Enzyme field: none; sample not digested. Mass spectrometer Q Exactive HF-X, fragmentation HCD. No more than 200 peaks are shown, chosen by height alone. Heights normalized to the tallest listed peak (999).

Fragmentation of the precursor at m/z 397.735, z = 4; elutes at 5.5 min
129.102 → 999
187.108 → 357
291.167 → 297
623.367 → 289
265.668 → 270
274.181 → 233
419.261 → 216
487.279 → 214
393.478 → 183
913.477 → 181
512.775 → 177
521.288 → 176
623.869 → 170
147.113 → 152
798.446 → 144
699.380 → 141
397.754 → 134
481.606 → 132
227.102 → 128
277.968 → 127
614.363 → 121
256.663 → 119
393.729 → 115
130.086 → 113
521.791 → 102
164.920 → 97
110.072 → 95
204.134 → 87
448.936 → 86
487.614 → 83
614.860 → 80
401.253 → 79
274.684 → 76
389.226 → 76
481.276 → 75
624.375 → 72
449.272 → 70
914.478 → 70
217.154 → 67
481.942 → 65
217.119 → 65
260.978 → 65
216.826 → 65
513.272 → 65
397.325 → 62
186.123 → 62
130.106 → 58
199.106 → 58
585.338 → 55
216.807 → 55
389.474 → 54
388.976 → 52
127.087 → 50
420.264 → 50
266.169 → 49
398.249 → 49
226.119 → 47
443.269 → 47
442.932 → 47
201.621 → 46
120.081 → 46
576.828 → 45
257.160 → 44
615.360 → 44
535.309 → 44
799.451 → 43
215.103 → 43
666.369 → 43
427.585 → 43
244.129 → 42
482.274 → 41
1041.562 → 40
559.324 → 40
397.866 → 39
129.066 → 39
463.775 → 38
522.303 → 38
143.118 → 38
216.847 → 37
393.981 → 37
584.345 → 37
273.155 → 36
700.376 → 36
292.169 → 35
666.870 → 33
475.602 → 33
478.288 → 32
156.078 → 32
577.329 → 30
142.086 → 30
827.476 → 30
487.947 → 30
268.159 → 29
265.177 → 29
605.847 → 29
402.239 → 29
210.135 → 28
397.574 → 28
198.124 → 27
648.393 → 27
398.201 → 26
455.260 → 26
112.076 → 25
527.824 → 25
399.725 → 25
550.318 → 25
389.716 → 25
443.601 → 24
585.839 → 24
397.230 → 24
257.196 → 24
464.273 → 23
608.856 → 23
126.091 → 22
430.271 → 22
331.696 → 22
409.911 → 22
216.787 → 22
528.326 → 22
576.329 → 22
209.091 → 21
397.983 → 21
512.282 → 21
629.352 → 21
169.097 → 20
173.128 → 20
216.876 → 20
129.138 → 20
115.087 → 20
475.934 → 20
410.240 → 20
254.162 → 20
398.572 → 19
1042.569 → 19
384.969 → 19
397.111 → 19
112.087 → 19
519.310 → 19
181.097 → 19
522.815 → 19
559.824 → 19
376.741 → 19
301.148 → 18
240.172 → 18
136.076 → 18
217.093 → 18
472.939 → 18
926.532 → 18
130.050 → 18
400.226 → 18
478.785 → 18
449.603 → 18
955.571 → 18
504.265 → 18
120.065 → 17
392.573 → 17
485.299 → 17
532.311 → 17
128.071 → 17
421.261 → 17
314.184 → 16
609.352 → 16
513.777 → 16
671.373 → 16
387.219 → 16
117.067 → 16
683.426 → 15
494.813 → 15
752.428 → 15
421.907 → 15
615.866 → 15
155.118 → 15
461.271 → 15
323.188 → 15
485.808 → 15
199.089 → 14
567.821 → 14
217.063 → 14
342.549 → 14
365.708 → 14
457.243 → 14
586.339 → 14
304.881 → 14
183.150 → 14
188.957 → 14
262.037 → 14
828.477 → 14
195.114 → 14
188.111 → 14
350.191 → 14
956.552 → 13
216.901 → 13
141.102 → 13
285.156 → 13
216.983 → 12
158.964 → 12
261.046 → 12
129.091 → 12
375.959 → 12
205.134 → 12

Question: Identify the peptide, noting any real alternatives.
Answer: KDVGKRIEDKKSGK - 99%

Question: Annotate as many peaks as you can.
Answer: 129.102 = y1-H2O, 187.108 = y2-NH3, 291.167 = y3, 623.367 = y11^2+, 265.668 = y5-NH3^2+, 274.181 = y5^2+, 419.261 = y4, 487.279 = y13^3+, 393.478 = precursor-NH3^4+, 512.775 = b9-NH3^2+, 521.288 = b9^2+, 623.869 = y11^2+ M+1, 147.113 = y1, 227.102 = b2-NH3, 614.363 = y11-H2O^2+, 393.729 = precursor-NH3^4+ M+1, 130.086 = y1-NH3, 521.791 = b9^2+ M+1, 204.134 = y2, 448.936 = y12^3+, 487.614 = y13^3+ M+1, 614.860 = y11-H2O^2+ M+1, 401.253 = y4-H2O, 274.684 = y5^2+ M+1, 481.276 = b13^3+, 624.375 = y11^2+ M+2, 449.272 = y12^3+ M+1, 513.272 = b9-NH3^2+ M+1, 186.123 = y2-H2O, 585.338 = b10^2+, 420.264 = y4 M+1, 266.169 = y5-NH3^2+ M+1, 226.119 = b2-H2O, 201.621 = y4-NH3^2+, 576.828 = b10-NH3^2+, 615.360 = y11-H2O^2+ M+2, 215.103 = internal DV, 244.129 = b2, 1041.562 = b9, 463.775 = b8^2+, 393.981 = precursor-NH3^4+ M+2, 273.155 = y3-H2O, 292.169 = y3 M+1, 577.329 = b10-NH3^2+ M+1, 487.947 = y13^3+ M+2, 265.177 = y5-H2O^2+, 402.239 = y4-NH3, 210.135 = y4^2+, 455.260 = b8-NH3^2+, 585.839 = b10^2+ M+1, 257.196 = internal KK, 464.273 = b8^2+ M+1, 331.696 = y6^2+, 576.329 = b10-H2O^2+, 512.282 = b9-H2O^2+, 1042.569 = b9 M+1, 112.087 = imm R-NH3, 449.603 = y12^3+ M+2, 513.777 = b9-NH3^2+ M+2, 615.866 = y11-H2O^2+ M+3, 365.708 = y13^4+, 586.339 = b10^2+ M+2, 188.111 = y2-NH3 M+1